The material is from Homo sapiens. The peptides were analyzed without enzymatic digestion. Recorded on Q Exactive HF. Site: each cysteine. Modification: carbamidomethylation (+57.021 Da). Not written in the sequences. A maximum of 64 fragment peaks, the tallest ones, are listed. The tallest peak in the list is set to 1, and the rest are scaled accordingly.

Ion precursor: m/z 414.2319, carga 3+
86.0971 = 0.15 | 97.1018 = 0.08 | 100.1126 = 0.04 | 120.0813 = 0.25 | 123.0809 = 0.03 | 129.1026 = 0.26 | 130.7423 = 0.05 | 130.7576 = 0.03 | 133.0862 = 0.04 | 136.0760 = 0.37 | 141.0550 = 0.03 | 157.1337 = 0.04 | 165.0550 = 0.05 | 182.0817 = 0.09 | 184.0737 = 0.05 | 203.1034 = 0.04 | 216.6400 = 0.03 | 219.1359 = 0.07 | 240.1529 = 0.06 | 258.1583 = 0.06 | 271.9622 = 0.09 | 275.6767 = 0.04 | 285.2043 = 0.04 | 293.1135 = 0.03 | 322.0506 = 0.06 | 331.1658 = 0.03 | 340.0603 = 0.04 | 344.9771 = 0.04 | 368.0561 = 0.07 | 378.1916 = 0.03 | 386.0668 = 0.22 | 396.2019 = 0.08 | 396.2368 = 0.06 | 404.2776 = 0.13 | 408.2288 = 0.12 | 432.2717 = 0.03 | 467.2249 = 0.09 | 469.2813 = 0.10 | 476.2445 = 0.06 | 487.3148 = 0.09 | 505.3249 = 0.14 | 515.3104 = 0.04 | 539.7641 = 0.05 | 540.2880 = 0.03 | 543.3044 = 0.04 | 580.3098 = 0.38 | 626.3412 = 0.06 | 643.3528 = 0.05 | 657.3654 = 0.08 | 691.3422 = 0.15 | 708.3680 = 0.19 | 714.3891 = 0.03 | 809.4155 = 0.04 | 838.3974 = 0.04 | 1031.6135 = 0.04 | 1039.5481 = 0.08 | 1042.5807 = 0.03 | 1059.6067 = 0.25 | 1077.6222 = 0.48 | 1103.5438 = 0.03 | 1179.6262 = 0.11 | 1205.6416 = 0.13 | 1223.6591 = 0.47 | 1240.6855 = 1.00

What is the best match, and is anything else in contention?
1. RKFTQLREY	firm

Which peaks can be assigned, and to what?
y1 at 182.08, y3 at 467.22, y4 at 580.31, y5 at 708.37, y6 at 809.42, b2 at 285.20, b3 at 432.27, b3^2 at 216.64, b8 at 1059.61, y2-18 at 293.11, y5-17 at 691.34, y6-18^2 at 396.20, b4-18 at 515.31, b4-18^2 at 258.16, b8-17 at 1042.58, a3 at 404.28, a8 at 1031.61, precursor-18^3 at 408.23, precursor at 1240.69, imm(L/I) at 86.10, imm(F) at 120.08, imm(Y) at 136.08

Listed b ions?
b2, b3 and b8.